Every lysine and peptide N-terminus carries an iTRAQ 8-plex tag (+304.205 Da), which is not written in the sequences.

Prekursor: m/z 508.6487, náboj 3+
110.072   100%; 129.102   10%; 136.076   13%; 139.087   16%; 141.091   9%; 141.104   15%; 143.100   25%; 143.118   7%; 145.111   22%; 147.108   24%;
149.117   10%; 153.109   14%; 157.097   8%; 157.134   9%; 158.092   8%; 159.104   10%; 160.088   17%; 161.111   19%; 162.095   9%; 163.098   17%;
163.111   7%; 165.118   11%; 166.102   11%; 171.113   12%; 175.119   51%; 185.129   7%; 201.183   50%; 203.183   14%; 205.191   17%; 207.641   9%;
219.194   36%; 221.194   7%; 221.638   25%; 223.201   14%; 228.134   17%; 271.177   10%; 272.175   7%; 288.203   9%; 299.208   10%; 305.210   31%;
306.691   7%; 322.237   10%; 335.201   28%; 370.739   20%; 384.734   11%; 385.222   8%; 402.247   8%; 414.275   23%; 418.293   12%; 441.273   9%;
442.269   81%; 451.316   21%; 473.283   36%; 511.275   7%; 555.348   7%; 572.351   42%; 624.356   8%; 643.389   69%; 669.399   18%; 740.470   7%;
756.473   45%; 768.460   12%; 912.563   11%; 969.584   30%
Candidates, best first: {"HLGGVLAVANIR": "99%"}
Mass error: -0.5 ppm
Intensity explained: 61%
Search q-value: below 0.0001
Protein match: Prolyl endopeptidase (A0A3Q1GDG3)
Residues: 525-536
Order not fixed by the main ion series: none
Ion assignments:
m/z 175.119: y1
m/z 288.203: y2
m/z 402.247: y3
m/z 473.283: y4
m/z 572.351: y5
m/z 643.389: y6
m/z 756.473: y7
m/z 912.563: y9
m/z 969.584: y10
m/z 442.269: b1
m/z 221.638: b1++
m/z 555.348: b2
m/z 306.691: b3++
m/z 669.399: b4
m/z 335.201: b4++
m/z 768.460: b5
m/z 384.734: b5++
m/z 441.273: b6++
m/z 158.092: y1-NH3
m/z 271.177: y2-NH3
m/z 385.222: y3-NH3
m/z 414.275: a1
m/z 740.470: a5
m/z 129.102: internal-GV-CO
m/z 143.118: internal-LG-CO
m/z 157.097: internal-GV
m/z 157.134: internal-LA-CO
m/z 171.113: internal-LG
m/z 185.129: internal-LA
m/z 228.134: internal-NI
m/z 110.072: imm(H)
m/z 305.210: cleaved tag

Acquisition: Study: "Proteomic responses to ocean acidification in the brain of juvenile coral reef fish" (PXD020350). The sample analysed here came from Acanthochromis polyacanthus. Conditions of this sample: material: whole brain; time: juvenile, 5 weeks old; extract: protein, tryptic peptides, SCX fractionated; mixed channels: control and elevated CO2 (short-term, long-term, inter-generational) for sensitive and tolerant parental phenotypes. The digest was prepared with trypsin. The spectra were recorded on Q Exactive HF.